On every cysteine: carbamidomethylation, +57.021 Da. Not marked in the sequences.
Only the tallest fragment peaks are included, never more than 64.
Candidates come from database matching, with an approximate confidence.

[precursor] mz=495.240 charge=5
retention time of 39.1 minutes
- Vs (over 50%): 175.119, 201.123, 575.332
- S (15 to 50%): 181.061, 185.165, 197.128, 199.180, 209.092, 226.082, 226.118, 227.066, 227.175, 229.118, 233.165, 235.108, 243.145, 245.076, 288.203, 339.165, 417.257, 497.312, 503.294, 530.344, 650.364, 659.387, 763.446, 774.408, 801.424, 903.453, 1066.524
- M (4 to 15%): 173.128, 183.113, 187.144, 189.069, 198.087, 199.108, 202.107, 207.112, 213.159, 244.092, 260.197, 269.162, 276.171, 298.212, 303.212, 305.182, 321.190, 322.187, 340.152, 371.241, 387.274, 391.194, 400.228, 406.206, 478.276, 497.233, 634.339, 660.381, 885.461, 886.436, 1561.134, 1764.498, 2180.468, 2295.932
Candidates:
1) GMQDLVEDFKN[Deamidated]KYEDEINKR	about even
2) GMQ[Deamidated]DLVEDFKNKYEDEINKR	less likely
Organism: Homo sapiens; Neutral mass: 2471.164 Da
Identified fragments, taking the likeliest candidate: 175.12: y1 +R; 303.21: y2 +K; 417.26: y3 +N; 530.34: y4 +I; 659.39: y5 +E; 774.41: y6 +D; 903.45: y7 +E; 1066.52: y8 +Y; 189.07: b2 +GM; 400.23: y3-NH3; 321.19: y5-H2O^2+; 886.44: y7-NH3

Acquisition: The sample analysed here came from Homo sapiens. Recorded for this sample: material: urinary exosomes. Peptides were generated by digestion with trypsin. Fragmentation used: HCD.